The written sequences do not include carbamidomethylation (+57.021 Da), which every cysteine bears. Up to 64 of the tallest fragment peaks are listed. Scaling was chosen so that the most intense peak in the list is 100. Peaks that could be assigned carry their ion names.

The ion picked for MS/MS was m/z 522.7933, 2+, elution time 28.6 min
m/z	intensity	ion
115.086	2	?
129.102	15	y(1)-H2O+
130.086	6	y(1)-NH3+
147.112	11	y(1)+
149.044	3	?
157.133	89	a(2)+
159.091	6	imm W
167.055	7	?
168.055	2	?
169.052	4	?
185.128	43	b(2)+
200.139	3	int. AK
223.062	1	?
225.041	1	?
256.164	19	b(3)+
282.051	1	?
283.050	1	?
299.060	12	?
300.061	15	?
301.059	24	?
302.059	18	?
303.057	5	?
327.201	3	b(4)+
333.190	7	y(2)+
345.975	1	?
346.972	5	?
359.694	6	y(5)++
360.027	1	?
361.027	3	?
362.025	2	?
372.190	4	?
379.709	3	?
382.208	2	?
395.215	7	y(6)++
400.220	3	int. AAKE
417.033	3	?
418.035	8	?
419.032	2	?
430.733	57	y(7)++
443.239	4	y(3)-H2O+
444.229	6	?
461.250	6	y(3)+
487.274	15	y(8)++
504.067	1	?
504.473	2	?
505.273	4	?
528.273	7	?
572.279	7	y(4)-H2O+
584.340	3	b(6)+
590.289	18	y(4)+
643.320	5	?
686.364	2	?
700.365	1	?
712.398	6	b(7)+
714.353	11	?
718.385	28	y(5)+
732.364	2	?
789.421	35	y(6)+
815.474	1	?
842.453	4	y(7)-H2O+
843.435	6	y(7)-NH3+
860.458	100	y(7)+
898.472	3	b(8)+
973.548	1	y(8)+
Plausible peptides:
1. AIAAKEQWK, secure
Modifications: none | Formula: C48H77N13O13 | Precursor mass error: -4.1 ppm | Explained intensity: 75% | Species: Homo sapiens | Measured neutral mass: 1043.572 Da

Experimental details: organism=Homo sapiens. The proteins were cleaved with trypsin. Frag. method: HCD.